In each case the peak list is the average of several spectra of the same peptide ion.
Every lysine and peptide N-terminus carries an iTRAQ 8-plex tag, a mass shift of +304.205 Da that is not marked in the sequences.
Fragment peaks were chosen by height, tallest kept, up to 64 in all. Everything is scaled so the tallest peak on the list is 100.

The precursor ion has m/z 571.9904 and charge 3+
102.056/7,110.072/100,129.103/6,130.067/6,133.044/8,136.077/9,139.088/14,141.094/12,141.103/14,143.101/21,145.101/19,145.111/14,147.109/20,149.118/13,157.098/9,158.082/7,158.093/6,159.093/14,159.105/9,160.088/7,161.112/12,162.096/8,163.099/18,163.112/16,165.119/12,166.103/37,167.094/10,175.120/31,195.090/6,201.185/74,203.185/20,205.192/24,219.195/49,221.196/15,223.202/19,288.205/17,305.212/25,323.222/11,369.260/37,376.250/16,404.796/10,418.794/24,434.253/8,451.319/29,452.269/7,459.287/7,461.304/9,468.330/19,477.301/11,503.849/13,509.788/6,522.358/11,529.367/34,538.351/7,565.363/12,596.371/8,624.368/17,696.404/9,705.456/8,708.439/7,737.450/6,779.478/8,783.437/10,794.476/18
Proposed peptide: ATFIGHSMGGK
Posterior probability: 99%
Elemental formula: C62[13C]14H124N20[15N]2O20S | Explained intensity: 26% | Backbone bonds with an ion: 9 of 10 | From protein: Esterase YbfF (ybfF, P75736) | Position in protein: 83-93 | Taxon: Escherichia coli
Fragment ions:
Imm-H 110.072
intact tag 305.212
b1 376.250
y1 451.319
b2-H2O 459.287
b2 477.301
b7++ 509.788
y3 565.363
a3 596.371
b3 624.368
y4 696.404
b4 737.450
y5 783.437
b5 794.476

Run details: The analysed material came from Escherichia coli. Fragmented by HCD.